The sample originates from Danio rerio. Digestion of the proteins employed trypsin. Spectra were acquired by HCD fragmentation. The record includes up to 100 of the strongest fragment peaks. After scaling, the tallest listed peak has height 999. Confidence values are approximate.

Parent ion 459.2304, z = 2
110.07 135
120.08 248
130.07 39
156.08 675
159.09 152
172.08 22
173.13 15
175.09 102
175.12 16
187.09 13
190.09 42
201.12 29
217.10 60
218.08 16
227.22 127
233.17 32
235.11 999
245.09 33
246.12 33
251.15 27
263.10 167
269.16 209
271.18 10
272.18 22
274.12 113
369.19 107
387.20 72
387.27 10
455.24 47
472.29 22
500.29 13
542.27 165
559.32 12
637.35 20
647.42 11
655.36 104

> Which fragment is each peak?
156.08 (y1), 269.16 (y2), 455.24 (y3), 542.27 (y4), 655.36 (y5), 263.10 (b2), 251.15 (y2-H2O), 637.35 (y5-H2O), 245.09 (b2-H2O), 235.11 (a2), 173.13 (internal LS-CO), 201.12 (internal LS), 246.12 (internal SW-CO), 274.12 (internal SW), 369.19 (internal LSW-H2O), 387.20 (internal LSW), 500.29 (internal LSWI), 110.07 (imm. H), 120.08 (imm. F), 159.09 (imm. W)

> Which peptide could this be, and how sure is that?
DFLSWIH
Probability correct: 0.99

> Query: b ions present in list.
b2.

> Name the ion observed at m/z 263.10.
The ion at m/z 263.10 is b2, corresponding to the first 2 residues (DF), charge 1+.

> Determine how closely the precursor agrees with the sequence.
The m/z should be 459.2294 in theory, so the error is +2.1 ppm.